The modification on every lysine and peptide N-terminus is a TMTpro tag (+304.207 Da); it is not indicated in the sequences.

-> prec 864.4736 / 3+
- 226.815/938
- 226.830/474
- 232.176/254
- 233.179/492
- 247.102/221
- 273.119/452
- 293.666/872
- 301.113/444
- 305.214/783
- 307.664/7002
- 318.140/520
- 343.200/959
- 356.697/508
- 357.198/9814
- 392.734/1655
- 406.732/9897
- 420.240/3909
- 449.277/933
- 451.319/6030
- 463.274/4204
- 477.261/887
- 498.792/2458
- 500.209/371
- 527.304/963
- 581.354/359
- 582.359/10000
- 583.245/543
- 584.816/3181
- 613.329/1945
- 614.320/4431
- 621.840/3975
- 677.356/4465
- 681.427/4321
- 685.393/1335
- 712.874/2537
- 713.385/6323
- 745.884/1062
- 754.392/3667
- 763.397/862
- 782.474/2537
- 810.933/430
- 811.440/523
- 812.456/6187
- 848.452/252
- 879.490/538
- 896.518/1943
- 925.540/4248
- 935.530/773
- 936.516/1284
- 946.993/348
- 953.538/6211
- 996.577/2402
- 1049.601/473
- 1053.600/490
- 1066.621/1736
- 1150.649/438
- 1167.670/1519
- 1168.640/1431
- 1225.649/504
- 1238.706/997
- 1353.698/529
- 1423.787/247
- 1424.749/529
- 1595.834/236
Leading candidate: N(deam)GHVVIAGDGQATLGNTVMK
Reliability: firm, 99%
Could also be: -
Calculated mass: 2590.4034 Da; Error: -1.7 ppm; Explained intensity: 89%; Measured neutral mass: 2590.399 Da; Residues the ladder does not order: none
Labelled peaks:
internal GNT	273.119
internal DGQ	301.113
tag ion	305.214
b3(2+)	307.664
b4(2+)	357.198
b5(2+)	406.732
b1	420.240
y1	451.319
b6(2+)	463.274
b2	477.261
b7(2+)	498.792
b8(2+)	527.304
y2	582.359
b9(2+)	584.816
b10(2+)	613.329
b3	614.320
b11(2+)	677.356
y3	681.427
a4	685.393
b12(2+)	712.874
b4	713.385
b13-H2O(2+)	754.392
b13(2+)	763.397
y4	782.474
b14-H2O(2+)	810.933
b14-H2O(2+)+i	811.440
b5	812.456
b15(2+)	848.452
y5-NH3	879.490
y5	896.518
b6	925.540
y6-H2O	935.530
y6-NH3	936.516
b17-H2O(2+)	946.993
y6	953.538
b7	996.577
y7-NH3	1049.601
b8	1053.600
y7	1066.621
y8-NH3	1150.649
y8	1167.670
b10	1225.649
y9	1238.706
b11	1353.698
y11	1423.787
b12	1424.749
y13	1595.834

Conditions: Proteolytic enzyme: trypsin. The instrument was Orbitrap Fusion Lumos.